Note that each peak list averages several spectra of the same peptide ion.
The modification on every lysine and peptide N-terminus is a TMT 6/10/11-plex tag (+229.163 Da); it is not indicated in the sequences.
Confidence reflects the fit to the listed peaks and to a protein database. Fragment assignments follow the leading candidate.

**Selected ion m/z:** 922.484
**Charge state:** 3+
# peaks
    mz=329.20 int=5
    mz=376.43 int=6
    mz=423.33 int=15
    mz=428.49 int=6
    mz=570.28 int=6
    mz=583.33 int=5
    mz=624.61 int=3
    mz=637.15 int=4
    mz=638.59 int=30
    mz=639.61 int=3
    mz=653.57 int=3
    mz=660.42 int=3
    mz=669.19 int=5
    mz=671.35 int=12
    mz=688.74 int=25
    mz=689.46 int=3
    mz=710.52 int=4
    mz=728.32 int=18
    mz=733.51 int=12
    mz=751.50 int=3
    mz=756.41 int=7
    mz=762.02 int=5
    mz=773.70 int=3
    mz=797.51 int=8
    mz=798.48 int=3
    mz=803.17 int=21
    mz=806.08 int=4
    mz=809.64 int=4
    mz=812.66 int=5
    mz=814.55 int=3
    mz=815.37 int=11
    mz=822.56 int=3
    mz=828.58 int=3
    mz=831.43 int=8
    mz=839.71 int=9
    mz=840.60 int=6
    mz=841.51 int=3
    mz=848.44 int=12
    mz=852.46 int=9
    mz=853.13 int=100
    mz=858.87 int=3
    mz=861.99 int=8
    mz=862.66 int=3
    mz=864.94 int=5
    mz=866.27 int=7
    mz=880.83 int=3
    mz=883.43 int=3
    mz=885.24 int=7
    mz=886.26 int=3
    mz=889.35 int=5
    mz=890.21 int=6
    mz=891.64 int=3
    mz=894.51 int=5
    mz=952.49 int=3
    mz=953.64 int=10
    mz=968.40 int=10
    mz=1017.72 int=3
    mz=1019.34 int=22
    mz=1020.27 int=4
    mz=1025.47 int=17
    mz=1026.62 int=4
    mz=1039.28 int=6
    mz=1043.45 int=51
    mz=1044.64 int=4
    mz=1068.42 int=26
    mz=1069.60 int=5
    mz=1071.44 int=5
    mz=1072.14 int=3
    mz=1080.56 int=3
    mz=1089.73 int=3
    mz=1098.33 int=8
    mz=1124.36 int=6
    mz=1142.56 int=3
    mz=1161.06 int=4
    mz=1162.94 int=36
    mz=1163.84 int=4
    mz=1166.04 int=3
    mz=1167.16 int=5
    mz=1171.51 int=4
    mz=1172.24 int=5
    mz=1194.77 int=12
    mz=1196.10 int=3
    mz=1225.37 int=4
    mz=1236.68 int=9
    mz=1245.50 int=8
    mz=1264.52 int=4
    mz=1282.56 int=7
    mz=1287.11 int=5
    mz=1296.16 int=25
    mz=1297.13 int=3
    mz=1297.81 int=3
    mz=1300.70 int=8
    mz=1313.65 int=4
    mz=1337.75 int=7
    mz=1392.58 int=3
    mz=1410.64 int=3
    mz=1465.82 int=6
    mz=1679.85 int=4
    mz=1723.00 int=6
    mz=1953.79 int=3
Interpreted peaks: {"y(3)": 423.33, "y(4)": 570.28, "y(5)": 671.35, "y(6)": 728.32, "y(7)": 815.37, "y(9)": 1043.45, "y(10)": 1142.56, "y(12)": 1300.70, "b(1)": 329.20, "b(4)": 638.59, "b(7)": 953.64, "b(10)": 1236.68, "b(11)": 1337.75, "b(13)": 1465.82, "b(13) 2+": 733.51, "b(14) 2+": 762.02, "b(16)": 1723.00, "b(16) 2+": 861.99, "b(19) 2+": 1019.34, "b(22) 2+": 1172.24, "b(23) 2+": 1245.50, "b(24) 2+": 1296.16, "y(9)-H2O": 1025.47, "y(12)-H2O": 1282.56, "y(14)-H2O": 1410.64, "y(17)-H2O": 1679.85, "b(12)-H2O 2+": 688.74, "b(16)-H2O 2+": 853.13, "b(22)-H2O 2+": 1162.94, "b(24)-H2O 2+": 1287.11, "b(4) 13C": 639.61, "y(9)-H2O 13C": 1026.62, "y(9) 13C": 1044.64}
Possible identities:
1. VVPIPAFDPATGAGTVLDSGTM[Oxidation]FTR [near certain]
Chemical formula: C121[13C]4H198N29[15N]O38S; Theoretical neutral mass: 2764.4309 Da; Intensity explained: 58%; Order not shown by the fragments: V2-I4, P5-F7, D8-A10, G12-A13, L17-D18

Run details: The biological source of the sample is Zea mays. MS/MS fragmentation: CID. Fragments were measured at unit resolution, so match them within 0.5 m/z.